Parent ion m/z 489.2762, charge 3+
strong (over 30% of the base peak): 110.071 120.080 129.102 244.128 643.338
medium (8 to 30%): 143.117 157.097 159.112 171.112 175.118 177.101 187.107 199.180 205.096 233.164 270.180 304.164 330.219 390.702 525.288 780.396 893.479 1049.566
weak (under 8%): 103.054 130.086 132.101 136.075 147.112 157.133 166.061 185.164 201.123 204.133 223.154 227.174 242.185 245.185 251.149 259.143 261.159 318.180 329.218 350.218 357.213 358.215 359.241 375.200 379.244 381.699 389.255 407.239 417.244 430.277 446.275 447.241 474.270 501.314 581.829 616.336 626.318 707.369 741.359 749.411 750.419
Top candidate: VGFIGVIHPELER, probability 99%
Mods: none
Elemental formula: C68H108N18O18
Calculated monoisotopic mass: 1464.8089 Da
Error: -1.4 ppm
Intensity explained: 72%
Bond coverage: 10 of 12
Precursor neutral mass: 1464.807 Da
Interpreted peaks: y1 (175.118) | y5 (643.338) | y6 (780.396) | y6^2 (390.702) | y7 (893.479) | y7^2 (447.241) | b2 (157.097) | b3 (304.164) | b4 (417.244) | b5 (474.270) | b10 (1049.566) | b10^2 (525.288) | b11^2 (581.829) | y5-NH3 (626.318) | y6-H2O^2 (381.699) | a2 (129.102) | a4 (389.255) | a5 (446.275) | internal IG-CO (143.117) | internal IG (171.112) | internal GF-CO (177.101) | internal GF (205.096) | internal IH-CO (223.154) | internal FI-CO (233.164) | internal IH (251.149) | internal FI (261.159) | internal IGV (270.180) | internal GFI (318.180) | internal VIH (350.218) | internal GFIG (375.200) | internal GVIH (407.239) | immonium H (110.071) | immonium F (120.080)

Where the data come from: Proteins were cut into peptides with trypsin. Measured on Q Exactive HF (HCD).